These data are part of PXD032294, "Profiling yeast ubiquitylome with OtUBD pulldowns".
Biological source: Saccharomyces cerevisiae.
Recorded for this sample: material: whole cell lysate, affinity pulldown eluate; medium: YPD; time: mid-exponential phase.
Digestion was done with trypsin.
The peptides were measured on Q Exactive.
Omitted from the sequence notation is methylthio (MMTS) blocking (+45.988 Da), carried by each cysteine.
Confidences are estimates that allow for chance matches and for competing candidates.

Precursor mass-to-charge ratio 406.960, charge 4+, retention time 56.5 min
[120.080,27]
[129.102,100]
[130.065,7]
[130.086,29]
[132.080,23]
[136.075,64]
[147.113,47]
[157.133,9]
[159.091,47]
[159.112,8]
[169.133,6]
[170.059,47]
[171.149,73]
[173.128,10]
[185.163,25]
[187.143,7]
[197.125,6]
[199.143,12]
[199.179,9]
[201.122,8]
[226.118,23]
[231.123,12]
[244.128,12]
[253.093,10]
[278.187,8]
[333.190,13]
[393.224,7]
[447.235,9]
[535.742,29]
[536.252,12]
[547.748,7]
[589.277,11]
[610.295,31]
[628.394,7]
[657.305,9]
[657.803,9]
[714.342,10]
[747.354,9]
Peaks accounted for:
mz,ion
147.11,y1
333.19,y2
447.24,y3
610.30,y4
747.35,y5
535.74,y8++
657.31,y10++
199.14,b2
129.10,y1-H2O
130.09,y1-NH3
171.15,a2
244.13,DK internal
253.09,HD internal
136.08,Y immonium
159.09,W immonium
657.80,y10++ isotope
Candidate: VVLDKHDAHYNWK - 0.99
Matched intensity: 63%
Taxon: Saccharomyces cerevisiae
Precursor neutral mass: 1623.811 Da
Residues whose order the peaks leave open: D4-K5, H6-A8